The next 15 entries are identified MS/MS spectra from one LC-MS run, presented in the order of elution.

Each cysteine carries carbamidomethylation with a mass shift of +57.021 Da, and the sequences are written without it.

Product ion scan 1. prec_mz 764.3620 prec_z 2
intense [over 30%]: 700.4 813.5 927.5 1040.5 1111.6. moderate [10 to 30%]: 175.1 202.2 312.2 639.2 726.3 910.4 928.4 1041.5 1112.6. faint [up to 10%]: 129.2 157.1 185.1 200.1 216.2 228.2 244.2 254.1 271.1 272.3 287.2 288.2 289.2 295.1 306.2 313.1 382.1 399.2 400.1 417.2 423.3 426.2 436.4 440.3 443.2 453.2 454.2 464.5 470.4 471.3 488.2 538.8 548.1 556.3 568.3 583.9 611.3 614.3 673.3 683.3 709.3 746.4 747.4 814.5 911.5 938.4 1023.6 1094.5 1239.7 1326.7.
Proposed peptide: SNSQALNSSAQQHR (99%)
Molecular formula: C59H98N24O24 | Explained intensity: 62% | Species: Homo sapiens | Observed mass: 1526.709 Da
Identified fragments:
157.1	y1-H2O
175.1	y1
185.1	b2-NH3
202.2	b2
271.1	b3-H2O
289.2	b3
295.1	y2-NH3
312.2	y2
399.2	b4-H2O
400.1	b4-NH3
417.2	b4
440.3	y3
470.4	b5-H2O
471.3	b5-NH3
488.2	b5
556.3	y10++
568.3	y4
639.2	y5
709.3	y6-NH3
726.3	y6
813.5	y7
814.5	y7 13C
910.4	y8-NH3
911.5	y8-NH3 13C
927.5	y8
928.4	y8 13C
1040.5	y9
1041.5	y9 13C
1094.5	y10-NH3
1111.6	y10
1112.6	y10 13C
1239.7	y11
1326.7	y12

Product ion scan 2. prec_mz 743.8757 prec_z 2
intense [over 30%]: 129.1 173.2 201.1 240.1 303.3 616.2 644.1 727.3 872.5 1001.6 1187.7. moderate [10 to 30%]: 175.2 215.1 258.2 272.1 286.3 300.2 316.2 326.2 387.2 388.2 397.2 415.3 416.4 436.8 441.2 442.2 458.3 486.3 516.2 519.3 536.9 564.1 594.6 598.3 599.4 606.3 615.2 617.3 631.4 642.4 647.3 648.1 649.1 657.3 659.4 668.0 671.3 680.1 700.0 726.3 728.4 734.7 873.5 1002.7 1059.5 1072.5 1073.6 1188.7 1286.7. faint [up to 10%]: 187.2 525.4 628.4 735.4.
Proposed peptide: AEVDAEKPGATDRK (99%)
Molecular formula: C61H103N19O24 | Explained intensity: 52% | Species: Homo sapiens | Observed mass: 1485.737 Da
Identified fragments:
129.1	y1-H2O
173.2	a2
201.1	b2
272.1	a3
300.2	b3
303.3	y2
387.2	a4
397.2	b4-H2O
415.3	b4
436.8	y8++
458.3	a5
486.3	b5
519.3	y4
536.9	y10++
594.6	y11++
615.2	b6
644.1	y12++
647.3	y6
872.5	y8
873.5	y8 13C
1001.6	y9
1002.7	y9 13C
1072.5	y10
1073.6	y10 13C
1187.7	y11
1188.7	y11 13C
1286.7	y12

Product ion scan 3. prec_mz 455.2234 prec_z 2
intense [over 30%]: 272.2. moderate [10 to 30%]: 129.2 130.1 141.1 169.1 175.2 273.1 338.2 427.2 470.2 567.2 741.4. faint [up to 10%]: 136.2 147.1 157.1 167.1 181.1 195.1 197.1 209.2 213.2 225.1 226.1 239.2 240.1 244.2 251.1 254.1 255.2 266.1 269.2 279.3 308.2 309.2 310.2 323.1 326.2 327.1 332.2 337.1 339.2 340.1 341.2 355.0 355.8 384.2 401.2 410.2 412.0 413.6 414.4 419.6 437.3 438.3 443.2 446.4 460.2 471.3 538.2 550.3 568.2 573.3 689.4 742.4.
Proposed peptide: APPAGEDPR (98%)
Molecular formula: C38H60N12O14 | Explained intensity: 41% | Species: Homo sapiens | Observed mass: 908.432 Da
Identified fragments:
141.1	a2
157.1	y1-H2O
169.1	b2
175.2	y1
254.1	y2-H2O
255.2	y2-NH3
266.1	b3
272.2	y2
309.2	a4
337.1	b4
573.3	y5
741.4	y7
742.4	y7 13C

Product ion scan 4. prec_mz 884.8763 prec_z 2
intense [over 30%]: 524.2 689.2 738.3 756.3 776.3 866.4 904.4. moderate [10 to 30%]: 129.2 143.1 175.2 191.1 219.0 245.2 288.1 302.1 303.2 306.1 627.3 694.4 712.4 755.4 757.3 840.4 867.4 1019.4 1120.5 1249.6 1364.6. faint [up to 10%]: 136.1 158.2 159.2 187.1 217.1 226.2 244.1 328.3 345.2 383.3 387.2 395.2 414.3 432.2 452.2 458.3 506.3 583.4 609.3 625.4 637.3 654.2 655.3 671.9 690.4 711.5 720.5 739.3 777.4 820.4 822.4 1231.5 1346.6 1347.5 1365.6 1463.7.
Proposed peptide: SMSVDETDKSPCEAGR (99%)
Molecular formula: C68H113N21O30S2 | Explained intensity: 41% | Species: Homo sapiens | Observed mass: 1767.738 Da
Identified fragments:
158.2	y1-NH3
175.2	y1
191.1	a2
219.0	b2
288.1	b3-H2O
303.2	y3
306.1	b3
387.2	b4-H2O
414.3	y4-H2O
432.2	y4
625.4	y11++
689.2	y6
690.4	y6 13C
776.3	y7
777.4	y7 13C
904.4	y8
1019.4	y9
1120.5	y10
1231.5	y11-H2O
1249.6	y11
1346.6	y12-H2O
1347.5	y12-NH3
1364.6	y12
1365.6	y12 13C
1463.7	y13

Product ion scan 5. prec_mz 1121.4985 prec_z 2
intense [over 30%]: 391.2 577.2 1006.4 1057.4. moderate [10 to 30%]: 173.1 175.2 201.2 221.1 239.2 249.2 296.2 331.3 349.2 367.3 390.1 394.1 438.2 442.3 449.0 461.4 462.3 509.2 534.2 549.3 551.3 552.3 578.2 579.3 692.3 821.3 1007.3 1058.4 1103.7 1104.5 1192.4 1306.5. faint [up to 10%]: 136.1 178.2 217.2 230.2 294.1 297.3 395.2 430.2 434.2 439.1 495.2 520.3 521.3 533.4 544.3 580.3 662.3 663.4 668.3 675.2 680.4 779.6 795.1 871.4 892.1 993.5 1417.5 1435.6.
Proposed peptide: LSLQHTQQNADGQEDGESER (99%)
Molecular formula: C88H140N30O39 | Explained intensity: 51% | Species: Homo sapiens | Observed mass: 2240.982 Da
Identified fragments:
173.1	a2
175.2	y1
201.2	b2
296.2	b3-H2O
391.2	y3
442.3	b4
520.3	y4
551.3	a5
577.2	y5
578.2	y5 13C
579.3	b5
662.3	b6-H2O
675.2	y6-NH3
680.4	b6
692.3	y6
821.3	y7
1006.4	y9
1007.3	y9 13C
1104.5	b10-NH3 or y10-NH3
1192.4	y11
1306.5	y12
1417.5	y13-NH3

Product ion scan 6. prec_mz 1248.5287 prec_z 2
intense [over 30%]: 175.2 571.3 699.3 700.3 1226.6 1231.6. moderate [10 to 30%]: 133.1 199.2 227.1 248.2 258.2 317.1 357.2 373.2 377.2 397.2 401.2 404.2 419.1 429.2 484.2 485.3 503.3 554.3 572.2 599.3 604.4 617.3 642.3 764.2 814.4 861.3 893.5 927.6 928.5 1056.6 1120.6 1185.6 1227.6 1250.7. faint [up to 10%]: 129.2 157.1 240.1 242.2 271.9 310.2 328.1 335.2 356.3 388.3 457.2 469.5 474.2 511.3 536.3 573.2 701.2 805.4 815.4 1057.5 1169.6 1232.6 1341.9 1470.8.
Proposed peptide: CSSSSGGGSSGDEDGLELDGAPGGGKR (99%)
Molecular formula: C95H154N32O45S | Explained intensity: 58% | Species: Homo sapiens | Observed mass: 2495.043 Da
Identified fragments:
133.1	a1
157.1	y1-H2O
175.2	y1
248.2	b2
317.1	b3-H2O
335.2	b3
404.2	b4-H2O
457.2	y5-NH3
474.2	y5
554.3	y6-NH3
571.3	y6
572.2	y6 13C
642.3	y7
699.3	y8
700.3	y8 13C
814.4	y9
815.4	y9 13C
893.5	b11-H2O
927.6	y10
928.5	y10 13C
1056.6	y11
1057.5	y11 13C
1169.6	y12
1226.6	y13
1227.6	y13 13C
1470.8	y15

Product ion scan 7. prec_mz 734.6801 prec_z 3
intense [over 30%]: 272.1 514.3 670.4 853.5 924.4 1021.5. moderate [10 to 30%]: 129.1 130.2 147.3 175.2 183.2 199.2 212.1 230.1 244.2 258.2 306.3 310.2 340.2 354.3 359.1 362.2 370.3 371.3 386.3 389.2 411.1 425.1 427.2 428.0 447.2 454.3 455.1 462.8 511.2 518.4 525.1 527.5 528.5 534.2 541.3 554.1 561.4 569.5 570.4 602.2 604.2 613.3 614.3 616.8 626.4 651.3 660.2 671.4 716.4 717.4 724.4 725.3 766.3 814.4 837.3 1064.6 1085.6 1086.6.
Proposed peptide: KQDAAPLEAASVPSADCEQSK (99%)
Molecular formula: C90H148N26O36S | Explained intensity: 40% | Species: Homo sapiens | Observed mass: 2201.018 Da
Identified fragments:
129.1	y1-H2O or b2++
147.3	y1
306.3	b6++
362.2	y3
427.2	b8++
462.8	b9++ or y8++
511.2	y9++
514.3	b5
604.2	y11++
651.3	y5
724.4	b7
725.3	b7 13C
766.3	y6
837.3	y7
853.5	b8
924.4	b9 or y8
1021.5	y9
1064.6	b11-H2O

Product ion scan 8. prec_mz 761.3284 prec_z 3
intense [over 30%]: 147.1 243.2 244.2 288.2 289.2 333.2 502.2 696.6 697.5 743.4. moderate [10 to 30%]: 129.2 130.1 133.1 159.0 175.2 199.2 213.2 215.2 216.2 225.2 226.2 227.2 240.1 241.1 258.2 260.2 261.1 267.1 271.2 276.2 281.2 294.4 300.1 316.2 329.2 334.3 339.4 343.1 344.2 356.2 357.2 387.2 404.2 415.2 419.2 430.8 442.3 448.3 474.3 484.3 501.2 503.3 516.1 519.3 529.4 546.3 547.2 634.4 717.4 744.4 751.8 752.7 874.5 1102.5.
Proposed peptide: LSCEELEHQHQQEADDWK (90%)
Molecular formula: C95H140N28O36S | Explained intensity: 18% | Species: Homo sapiens | Observed mass: 2280.963 Da
Identified fragments:
129.2	y1-H2O
130.1	y1-NH3
147.1	y1
159.0	W immonium
316.2	y2-NH3
333.2	y2
343.1	b3-H2O
448.3	y3
546.3	y4-NH3
634.4	y5
696.6	b11++

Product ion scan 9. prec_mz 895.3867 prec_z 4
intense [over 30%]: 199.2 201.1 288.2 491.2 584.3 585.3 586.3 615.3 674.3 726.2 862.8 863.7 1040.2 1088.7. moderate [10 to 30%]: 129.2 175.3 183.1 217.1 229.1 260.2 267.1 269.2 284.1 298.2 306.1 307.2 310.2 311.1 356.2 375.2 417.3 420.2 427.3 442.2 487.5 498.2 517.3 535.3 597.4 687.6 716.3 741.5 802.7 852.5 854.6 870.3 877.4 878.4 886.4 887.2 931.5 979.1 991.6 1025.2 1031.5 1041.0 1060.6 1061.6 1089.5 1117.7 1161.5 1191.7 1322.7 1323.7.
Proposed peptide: EVSEAEPGGGSSGDSGPPEESGQEMMEEKEEIRK (90%)
Molecular formula: C143H228N40O63S2 | Explained intensity: 37% | Species: Homo sapiens | Observed mass: 3577.518 Da
Identified fragments:
201.1	a2
229.1	b2
288.2	a3
298.2	b3-H2O
427.3	b4-H2O
498.2	b5-H2O
674.3	y5
726.2	y18+++
802.7	y6
862.8	y14++
931.5	y7
979.1	y28+++
991.6	y16++ or b22-H2O++
1040.2	y17++
1060.6	y8
1088.7	y18++ or y31+++
1191.7	y9
1322.7	y10
1323.7	y10 13C

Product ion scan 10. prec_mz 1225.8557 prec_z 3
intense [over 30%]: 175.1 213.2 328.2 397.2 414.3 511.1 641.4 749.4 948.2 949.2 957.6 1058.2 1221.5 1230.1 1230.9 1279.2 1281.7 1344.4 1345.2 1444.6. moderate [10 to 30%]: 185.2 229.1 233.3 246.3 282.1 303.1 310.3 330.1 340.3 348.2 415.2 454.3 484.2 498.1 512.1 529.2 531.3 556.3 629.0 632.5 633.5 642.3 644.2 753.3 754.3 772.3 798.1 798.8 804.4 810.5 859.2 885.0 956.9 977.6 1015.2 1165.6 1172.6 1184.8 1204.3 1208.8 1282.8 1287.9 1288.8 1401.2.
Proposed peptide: DPDSNPYSLLDNTESDQTADTDASESHHSTNRR (99%)
Molecular formula: C146H223N47O65 | Explained intensity: 37% | Species: Homo sapiens | Observed mass: 3674.545 Da
Identified fragments:
175.1	y1
185.2	a2
213.2	b2
328.2	b3
397.2	b4-H2O
454.3	y7++
498.1	y8++
529.2	b5
641.4	y11++
956.9	y17++
977.6	y8-NH3
1058.2	y19++
1230.1	y22++
1281.7	y11
1282.8	y11 13C
1287.9	y23++
1344.4	y24++
1444.6	y26++ or b27-H2O++

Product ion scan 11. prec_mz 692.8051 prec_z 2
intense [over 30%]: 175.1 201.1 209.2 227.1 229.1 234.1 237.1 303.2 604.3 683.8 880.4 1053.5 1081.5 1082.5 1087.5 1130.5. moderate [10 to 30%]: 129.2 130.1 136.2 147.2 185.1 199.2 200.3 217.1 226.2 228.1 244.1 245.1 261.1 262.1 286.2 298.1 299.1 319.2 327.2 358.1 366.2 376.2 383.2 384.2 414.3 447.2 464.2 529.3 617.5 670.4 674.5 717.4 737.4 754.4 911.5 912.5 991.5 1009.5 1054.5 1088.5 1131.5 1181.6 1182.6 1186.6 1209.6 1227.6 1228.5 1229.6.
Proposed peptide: EDMEYIGLDSGR (99%)
Molecular formula: C57H89N15O23S | Explained intensity: 25% | Species: Homo sapiens | Observed mass: 1383.596 Da
Identified fragments:
136.2	Y immonium
175.1	y1
217.1	a2
227.1	b2-H2O
245.1	b2
319.2	y3
358.1	b3-H2O
376.2	b3
604.3	y6
683.8	prec-H2O++
717.4	y7
880.4	y8
991.5	y9-H2O
1009.5	y9

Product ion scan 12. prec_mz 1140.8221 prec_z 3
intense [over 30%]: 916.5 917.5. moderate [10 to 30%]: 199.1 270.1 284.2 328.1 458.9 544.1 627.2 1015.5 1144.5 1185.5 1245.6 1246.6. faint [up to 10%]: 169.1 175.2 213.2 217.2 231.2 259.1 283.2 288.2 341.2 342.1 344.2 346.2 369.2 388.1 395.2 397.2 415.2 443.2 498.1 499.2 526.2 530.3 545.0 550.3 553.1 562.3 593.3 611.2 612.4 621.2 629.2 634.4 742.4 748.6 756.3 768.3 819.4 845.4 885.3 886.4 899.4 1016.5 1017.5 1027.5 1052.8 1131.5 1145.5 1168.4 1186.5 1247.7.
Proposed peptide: ESESEPADPGDVEEEEMDSITEVPANCSVLR (90%)
Molecular formula: C138H218N36O61S2 | Explained intensity: 59% | Species: Homo sapiens | Observed mass: 3419.444 Da
Identified fragments:
175.2	y1
199.1	b2-H2O
217.2	b4++ or b2
288.2	y2
328.1	b3-H2O
346.2	b3
369.2	y3-H2O
415.2	b4-H2O
458.9	y8++
544.1	b5-H2O
545.0	b5-H2O 13C
562.3	b5
634.4	y5
819.4	y7
845.4	b8
899.4	y8-NH3
916.5	y8
917.5	y8 13C
1015.5	y9
1016.5	y9 13C
1144.5	y10
1145.5	y10 13C
1185.5	a12
1245.6	y11
1246.6	y11 13C

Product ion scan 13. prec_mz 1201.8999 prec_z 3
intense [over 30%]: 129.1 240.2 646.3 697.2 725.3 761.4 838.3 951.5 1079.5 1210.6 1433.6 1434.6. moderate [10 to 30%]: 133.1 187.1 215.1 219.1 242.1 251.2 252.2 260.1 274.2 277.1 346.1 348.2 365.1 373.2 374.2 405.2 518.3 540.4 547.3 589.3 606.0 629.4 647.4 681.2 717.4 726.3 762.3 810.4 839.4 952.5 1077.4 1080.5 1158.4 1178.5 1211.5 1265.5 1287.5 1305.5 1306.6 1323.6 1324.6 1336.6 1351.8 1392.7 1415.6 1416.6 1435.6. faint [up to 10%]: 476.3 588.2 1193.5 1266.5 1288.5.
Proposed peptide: DVMQNHLLQMLCLVAM[+15.9949]EKPASTNSDDVRDEK (99%)
Molecular formula: C148H247N43O53S4 | Explained intensity: 71% | Species: Homo sapiens | Observed mass: 3602.678 Da
Identified fragments:
129.1	y1-H2O
187.1	a2
215.1	b2
274.2	y4++
346.1	b3
373.2	y3-H2O
476.3	b8++
540.4	b9++
547.3	y4
588.2	b5
606.0	b10++
646.3	y5
647.4	y5 13C
717.4	y13++
725.3	b6
726.3	b6 13C
761.4	y6
762.3	y6 13C
810.4	a7
838.3	b7
839.4	b7 13C
951.5	b8
952.5	b8 13C
1077.4	y9
1079.5	b9
1080.5	b9 13C
1178.5	y10
1193.5	b10-NH3
1210.6	b10
1211.5	b10 13C
1265.5	y11
1266.5	y11 13C
1323.6	b11
1324.6	b11 13C
1336.6	y12
1415.6	y13-H2O
1433.6	y13
1434.6	y13 13C

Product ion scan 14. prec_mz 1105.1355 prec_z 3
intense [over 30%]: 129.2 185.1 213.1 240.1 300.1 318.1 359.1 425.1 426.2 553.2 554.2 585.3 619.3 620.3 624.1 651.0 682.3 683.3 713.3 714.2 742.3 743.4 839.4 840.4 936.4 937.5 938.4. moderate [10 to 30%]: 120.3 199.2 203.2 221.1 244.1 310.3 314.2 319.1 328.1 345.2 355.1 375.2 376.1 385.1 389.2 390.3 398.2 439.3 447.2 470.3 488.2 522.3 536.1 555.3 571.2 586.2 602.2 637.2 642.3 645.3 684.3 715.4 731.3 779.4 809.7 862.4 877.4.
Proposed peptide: EQDDTAAMLADFIDCPPDDEKPPPPTEPDS (90%)
Molecular formula: C140H209N33O56S2 | Explained intensity: 32% | Species: Homo sapiens | Observed mass: 3312.385 Da
Identified fragments:
120.3	F immonium
221.1	y2
240.1	b2-H2O
318.1	y3
345.2	a3
355.1	b3-H2O
447.2	y4
488.2	b4
571.2	b5-H2O
642.3	b6-H2O
645.3	y6
713.3	b7-H2O
731.3	b7
742.3	y7
743.4	y7 13C
809.7	y15++
839.4	y8
862.4	b8
936.4	y9

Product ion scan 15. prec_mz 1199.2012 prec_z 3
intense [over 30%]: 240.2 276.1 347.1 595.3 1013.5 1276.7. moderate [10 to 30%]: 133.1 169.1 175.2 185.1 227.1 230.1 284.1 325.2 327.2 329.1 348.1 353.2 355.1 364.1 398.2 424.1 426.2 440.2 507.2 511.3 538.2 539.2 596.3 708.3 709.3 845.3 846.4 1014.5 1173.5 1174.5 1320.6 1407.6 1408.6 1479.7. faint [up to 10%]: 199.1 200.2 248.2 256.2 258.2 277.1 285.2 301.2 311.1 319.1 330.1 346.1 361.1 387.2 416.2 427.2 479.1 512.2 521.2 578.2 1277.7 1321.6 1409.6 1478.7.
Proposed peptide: CDACPEGAALPAALSCLSCLASFCPAHLGPHER (90%)
Molecular formula: C150H235N45O48S5 | Explained intensity: 54% | Species: Homo sapiens | Observed mass: 3594.582 Da
Identified fragments:
133.1	a1
175.2	y1
248.2	a2
276.1	b2
319.1	a3
329.1	b3-H2O
347.1	b3
424.1	y3-NH3
479.1	a4
507.2	b4
521.2	y4-NH3
538.2	y4
578.2	y5-NH3
595.3	y5
596.3	y5 13C
708.3	y6
709.3	y6 13C
845.3	y7
846.4	y7 13C
1013.5	y9
1014.5	y9 13C
1173.5	y10
1174.5	y10 13C
1320.6	y11
1321.6	y11 13C
1407.6	y12
1408.6	y12 13C
1478.7	y13

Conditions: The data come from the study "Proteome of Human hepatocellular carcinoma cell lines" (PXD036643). Biological source: Homo sapiens. Experimental condition: run type: fraction series; strain: HCCLM3; material: cultured cells; health: hepatocellular carcinoma; medium: DMEM with 10% fetal bovine serum; extract: whole-cell lysate tryptic peptides, high-pH reversed-phase fractionated; fraction: 1. Digestion of the proteins employed trypsin. The peptide ions were fragmented by HCD; the mass spectrometer was Q Exactive HF. Fragment masses are of low resolution, good to about 0.5 m/z.